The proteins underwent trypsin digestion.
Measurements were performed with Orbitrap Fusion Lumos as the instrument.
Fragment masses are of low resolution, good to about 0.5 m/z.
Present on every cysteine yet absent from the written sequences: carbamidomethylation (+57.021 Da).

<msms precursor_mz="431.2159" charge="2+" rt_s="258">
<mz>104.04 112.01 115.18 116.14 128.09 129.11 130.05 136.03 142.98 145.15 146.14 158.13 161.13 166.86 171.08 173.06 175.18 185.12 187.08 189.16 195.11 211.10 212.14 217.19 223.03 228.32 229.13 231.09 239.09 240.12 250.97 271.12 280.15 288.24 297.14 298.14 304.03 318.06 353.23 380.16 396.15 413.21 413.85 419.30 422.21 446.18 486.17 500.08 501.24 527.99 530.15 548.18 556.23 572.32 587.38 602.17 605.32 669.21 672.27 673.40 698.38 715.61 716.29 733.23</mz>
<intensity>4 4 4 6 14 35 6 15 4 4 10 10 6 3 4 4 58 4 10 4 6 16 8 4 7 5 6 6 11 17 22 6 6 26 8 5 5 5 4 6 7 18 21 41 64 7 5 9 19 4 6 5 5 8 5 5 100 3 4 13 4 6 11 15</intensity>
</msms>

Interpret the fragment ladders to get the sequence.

The 2+ precursor ion, m/z 431.2159, has neutral mass 860.417 Da.

With water plus a proton (19.018) as the starting point, the y ladder from the C-terminus reads:
y1 175.18: +156.16 = R
y2 288.24: +113.06 = L/I
y3 419.30: +131.06 = M
y 605.32: +186.02 = tentatively W, or A + D, or E + G, or S + V, order unknown
Whole peptide (MH+) minus the last y ion: 256.10 = a mass that would fit K/Q + K/Q

From these steps alone: (256.10 Da)(186.02 Da)MLR. Any L could be I.

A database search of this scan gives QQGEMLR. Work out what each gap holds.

Gap 256.10 -> QQ (256.117)
Gap 186.02 -> GE (186.064)
The whole peptide comes to 860.417 Da, against 860.417 measured.

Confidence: 99%
Assigned peaks:
104.04 imm. M
158.13 y(1)-NH3
175.18 y(1)
229.13 a(2)
239.09 b(2)-H2O
240.12 b(2)-NH3
288.24 y(2)
297.14 b(3)-NH3
419.30 y(3)
422.21 p-H2O 2+
556.23 b(5)-H2O
587.38 y(5)-H2O
605.32 y(5)
716.29 y(6)-NH3